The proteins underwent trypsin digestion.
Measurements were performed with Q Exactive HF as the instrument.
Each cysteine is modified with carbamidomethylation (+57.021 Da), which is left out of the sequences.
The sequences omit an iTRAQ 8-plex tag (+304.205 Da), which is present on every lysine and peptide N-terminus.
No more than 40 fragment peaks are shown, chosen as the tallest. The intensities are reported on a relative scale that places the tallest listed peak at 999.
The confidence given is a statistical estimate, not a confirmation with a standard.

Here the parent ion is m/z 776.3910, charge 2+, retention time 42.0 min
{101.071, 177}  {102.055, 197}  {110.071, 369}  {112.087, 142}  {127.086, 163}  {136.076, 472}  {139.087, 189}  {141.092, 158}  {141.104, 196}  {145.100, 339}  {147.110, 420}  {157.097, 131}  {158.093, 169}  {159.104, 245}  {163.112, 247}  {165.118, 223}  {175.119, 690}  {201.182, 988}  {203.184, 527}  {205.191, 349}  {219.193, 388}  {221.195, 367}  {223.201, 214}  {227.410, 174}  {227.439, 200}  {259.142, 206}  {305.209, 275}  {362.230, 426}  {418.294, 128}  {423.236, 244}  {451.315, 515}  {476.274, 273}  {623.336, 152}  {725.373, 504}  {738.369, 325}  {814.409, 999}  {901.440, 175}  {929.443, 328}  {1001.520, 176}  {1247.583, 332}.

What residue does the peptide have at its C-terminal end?
R (arginine).

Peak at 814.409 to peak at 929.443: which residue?
Observed 115.034, residue mass 115.027, matched to asparagine (N) with deamidation.

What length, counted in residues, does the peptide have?
10 residues long.

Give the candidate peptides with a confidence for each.
- GNFN(deam)YVEFTR - very strong, 99%

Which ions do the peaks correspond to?
immonium E at 102.06, immonium R-17 at 112.09, immonium Y at 136.08, y(1)-17 at 158.09, y(1) at 175.12, y(2)-17 at 259.14, b(1) at 362.23, y(3) at 423.24, b(2) at 476.27, b(3) at 623.34, b(4) at 738.37, y(6) at 814.41, b(5) at 901.44, y(7) at 929.44

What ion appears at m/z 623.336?
Peak at m/z 623.336, assigned b(3): the first 3 residues (GNF), charge 1+.

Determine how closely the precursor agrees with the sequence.
The m/z should be 776.3909 in theory, so the error is +0.2 ppm.

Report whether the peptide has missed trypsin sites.
No missed sites.

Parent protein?
EF-hand domain-containing protein (A0A8C2SGH8), residues 332 to 341; the same sequence is also encoded elsewhere (other genes: 2).